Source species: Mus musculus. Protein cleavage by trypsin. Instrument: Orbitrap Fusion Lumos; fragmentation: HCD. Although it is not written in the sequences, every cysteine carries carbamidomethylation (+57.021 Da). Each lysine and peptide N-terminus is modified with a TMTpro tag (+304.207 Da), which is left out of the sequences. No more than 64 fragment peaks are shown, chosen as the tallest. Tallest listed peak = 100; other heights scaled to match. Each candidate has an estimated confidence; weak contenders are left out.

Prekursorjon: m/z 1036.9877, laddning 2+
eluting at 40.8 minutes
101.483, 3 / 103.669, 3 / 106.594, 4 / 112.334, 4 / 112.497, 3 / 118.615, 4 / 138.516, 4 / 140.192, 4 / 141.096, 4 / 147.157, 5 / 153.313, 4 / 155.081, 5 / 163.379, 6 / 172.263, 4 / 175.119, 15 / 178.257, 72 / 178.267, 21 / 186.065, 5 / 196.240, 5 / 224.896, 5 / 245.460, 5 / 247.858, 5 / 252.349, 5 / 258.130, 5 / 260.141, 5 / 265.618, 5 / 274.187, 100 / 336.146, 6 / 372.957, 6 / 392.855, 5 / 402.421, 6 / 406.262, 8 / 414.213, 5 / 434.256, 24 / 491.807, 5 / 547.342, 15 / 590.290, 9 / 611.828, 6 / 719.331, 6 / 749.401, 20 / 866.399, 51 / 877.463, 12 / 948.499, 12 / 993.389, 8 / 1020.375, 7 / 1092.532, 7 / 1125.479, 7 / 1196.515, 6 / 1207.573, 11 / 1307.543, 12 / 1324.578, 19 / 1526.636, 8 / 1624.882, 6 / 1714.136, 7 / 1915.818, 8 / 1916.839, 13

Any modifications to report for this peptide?
No modifications to list.

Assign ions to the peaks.
175.119 -> y1 | 274.187 -> y2 | 590.290 -> y5 | 719.331 -> y6 | 866.399 -> y7 | 1125.479 -> y10 | 1196.515 -> y11 | 1324.578 -> y12 | 1526.636 -> y14 | 434.256 -> b1 | 547.342 -> b2 | 749.401 -> b4 | 877.463 -> b5 | 948.499 -> b6 | 1207.573 -> b9 | 1307.543 -> y12-NH3 | 406.262 -> a1

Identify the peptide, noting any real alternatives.
ELSDQAGSDFENSDVR 99%